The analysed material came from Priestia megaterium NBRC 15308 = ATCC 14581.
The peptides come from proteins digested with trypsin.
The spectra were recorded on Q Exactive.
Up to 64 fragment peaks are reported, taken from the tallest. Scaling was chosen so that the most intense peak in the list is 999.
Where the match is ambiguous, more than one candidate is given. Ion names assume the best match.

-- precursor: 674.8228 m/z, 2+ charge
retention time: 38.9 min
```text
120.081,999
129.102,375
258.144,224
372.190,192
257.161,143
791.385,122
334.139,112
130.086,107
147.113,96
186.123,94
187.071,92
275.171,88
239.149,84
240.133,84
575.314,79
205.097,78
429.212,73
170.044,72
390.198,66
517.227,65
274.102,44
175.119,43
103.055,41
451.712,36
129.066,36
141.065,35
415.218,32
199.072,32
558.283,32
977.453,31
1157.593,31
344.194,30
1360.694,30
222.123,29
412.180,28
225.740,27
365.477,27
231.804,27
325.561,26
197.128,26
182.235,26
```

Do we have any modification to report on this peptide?
Yes: cyclisation to pyroglutamate on the N-terminus.

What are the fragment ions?
| m/z | ion |
|---|---|
| 147.11 | y1 |
| 275.17 | y2 |
| 390.20 | y3 |
| 575.31 | y5 |
| 791.39 | y7 |
| 977.45 | y9 |
| 372.19 | b3 |
| 429.21 | b4 |
| 129.10 | y1-H2O |
| 130.09 | y1-NH3 |
| 257.16 | y2-H2O |
| 258.14 | y2-NH3 |
| 558.28 | y5-NH3 |
| 451.71 | y8-H2O(2+) |
| 197.13 | a2 |
| 344.19 | a3 |
| 186.12 | int. GK |
| 187.07 | int. GE |
| 205.10 | int. FG |
| 274.10 | int. GES |
| 334.14 | int. FGE |
| 120.08 | F immonium |

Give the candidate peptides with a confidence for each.
[Gln->pyro-Glu]-QLFGESEGKDQK
Estimated confidence: 0.99
Next best: none